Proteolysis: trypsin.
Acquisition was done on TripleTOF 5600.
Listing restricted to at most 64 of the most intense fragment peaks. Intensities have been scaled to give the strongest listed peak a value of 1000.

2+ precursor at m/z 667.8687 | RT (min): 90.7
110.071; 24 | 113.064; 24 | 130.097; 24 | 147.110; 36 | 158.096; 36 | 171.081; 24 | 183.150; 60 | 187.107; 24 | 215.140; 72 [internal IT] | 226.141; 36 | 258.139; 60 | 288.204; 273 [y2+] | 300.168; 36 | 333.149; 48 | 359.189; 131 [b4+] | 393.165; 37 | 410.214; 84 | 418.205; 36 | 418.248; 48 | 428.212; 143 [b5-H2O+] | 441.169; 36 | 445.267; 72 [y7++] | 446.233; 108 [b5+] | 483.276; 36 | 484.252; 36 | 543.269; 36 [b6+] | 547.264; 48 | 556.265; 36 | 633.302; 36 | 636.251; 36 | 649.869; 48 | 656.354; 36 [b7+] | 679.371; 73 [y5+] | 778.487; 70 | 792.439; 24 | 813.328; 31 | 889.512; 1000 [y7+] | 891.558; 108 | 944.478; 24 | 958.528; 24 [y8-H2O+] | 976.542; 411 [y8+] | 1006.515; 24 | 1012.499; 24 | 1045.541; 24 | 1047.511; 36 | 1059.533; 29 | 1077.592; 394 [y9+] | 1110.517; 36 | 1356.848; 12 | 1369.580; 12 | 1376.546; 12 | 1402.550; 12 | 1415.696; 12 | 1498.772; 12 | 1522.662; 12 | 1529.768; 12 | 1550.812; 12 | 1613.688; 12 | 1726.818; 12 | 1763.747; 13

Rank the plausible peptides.
SGITSPIYLDLR
Reliability: 99%

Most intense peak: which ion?
For m/z 889.512, the assignment is y7+: the last 7 residues (PIYLDLR), charge 1+.

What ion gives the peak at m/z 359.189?
Ion b4+ is the peak at m/z 359.189: the first 4 residues (SGIT), charge 1+.

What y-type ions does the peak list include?
y2, y5, y7, y8 and y9.

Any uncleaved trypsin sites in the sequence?
No missed sites.